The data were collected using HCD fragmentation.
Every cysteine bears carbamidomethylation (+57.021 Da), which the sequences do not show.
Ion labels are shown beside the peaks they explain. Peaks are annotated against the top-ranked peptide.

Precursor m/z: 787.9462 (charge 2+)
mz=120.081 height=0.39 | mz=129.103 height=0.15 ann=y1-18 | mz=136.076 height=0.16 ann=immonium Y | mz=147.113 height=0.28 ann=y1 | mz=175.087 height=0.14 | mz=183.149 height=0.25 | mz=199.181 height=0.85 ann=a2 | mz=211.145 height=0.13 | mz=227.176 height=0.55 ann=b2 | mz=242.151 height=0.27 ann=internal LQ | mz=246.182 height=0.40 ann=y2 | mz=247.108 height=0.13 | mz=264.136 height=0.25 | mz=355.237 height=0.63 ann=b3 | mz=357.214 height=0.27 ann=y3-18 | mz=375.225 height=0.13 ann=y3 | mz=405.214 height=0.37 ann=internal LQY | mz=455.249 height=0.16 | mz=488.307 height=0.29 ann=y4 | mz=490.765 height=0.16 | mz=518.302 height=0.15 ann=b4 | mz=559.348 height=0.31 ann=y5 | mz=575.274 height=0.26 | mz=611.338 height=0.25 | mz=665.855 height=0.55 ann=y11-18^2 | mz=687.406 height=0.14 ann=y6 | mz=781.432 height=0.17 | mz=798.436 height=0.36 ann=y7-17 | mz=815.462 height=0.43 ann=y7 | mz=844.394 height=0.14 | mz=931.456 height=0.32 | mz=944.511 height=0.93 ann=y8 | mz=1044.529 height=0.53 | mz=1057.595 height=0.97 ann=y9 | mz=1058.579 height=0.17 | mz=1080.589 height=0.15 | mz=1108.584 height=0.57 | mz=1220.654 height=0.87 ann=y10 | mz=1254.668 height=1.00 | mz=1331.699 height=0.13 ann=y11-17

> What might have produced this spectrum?
LLQYLEQQALEVK
Assignment confidence: 0.99

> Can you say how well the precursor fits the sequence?
The error is +4.0 ppm, given a calculated m/z of 787.9431.

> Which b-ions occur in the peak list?
b2, b3 and b4.

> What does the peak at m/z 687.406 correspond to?
The signal at m/z 687.406 is annotated y6: the last 6 residues (QALEVK), charge 1+.